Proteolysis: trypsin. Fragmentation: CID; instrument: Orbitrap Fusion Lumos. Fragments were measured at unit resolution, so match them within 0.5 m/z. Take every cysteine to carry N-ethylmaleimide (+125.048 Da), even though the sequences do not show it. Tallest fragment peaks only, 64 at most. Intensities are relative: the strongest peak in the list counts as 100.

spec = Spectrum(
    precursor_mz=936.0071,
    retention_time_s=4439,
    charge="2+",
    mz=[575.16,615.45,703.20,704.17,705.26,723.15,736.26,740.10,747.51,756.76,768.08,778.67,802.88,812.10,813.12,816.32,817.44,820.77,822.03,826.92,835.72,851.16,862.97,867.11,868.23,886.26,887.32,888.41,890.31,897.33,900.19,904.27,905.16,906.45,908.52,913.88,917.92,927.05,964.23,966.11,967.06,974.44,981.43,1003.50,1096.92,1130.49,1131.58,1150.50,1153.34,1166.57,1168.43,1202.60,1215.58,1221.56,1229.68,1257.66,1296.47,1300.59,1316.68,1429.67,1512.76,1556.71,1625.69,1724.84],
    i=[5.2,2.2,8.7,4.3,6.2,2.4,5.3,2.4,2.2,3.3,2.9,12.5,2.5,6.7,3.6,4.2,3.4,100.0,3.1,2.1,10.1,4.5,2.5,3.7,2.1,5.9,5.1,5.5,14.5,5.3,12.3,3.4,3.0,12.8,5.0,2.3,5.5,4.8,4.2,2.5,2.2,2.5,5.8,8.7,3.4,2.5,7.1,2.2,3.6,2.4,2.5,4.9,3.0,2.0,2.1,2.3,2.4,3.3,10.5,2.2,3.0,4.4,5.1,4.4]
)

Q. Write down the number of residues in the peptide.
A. A total of 18 residues.

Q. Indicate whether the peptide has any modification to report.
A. No, nothing to report.

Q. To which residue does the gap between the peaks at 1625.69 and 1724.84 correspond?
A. That is a gap of 99.15, so it matches valine (V) (residue mass 99.07).

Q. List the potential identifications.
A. VMPNINAQIGQSTSAIVK - almost certain

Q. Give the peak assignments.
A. 705.26 -> y7 | 816.32 -> y8-NH3 | 820.77 -> y16^2 | 890.31 -> y9 | 927.05 -> precursor-H2O^2 | 981.43 -> b9 | 1003.50 -> y10 | 1131.58 -> y11 | 1166.57 -> b11 | 1202.60 -> y12 | 1316.68 -> y13 | 1429.67 -> y14 | 1512.76 -> b15 | 1625.69 -> b16 | 1724.84 -> b17

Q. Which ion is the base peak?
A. The annotation at m/z 820.77 is y16^2, which stands for the last 16 residues (PNINAQIGQSTSAIVK), charge 2+.

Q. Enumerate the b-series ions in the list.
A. b9, b11, b15, b16 and b17.

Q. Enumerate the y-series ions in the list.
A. y7, y9, y10, y11, y12, y13, y14 and y16.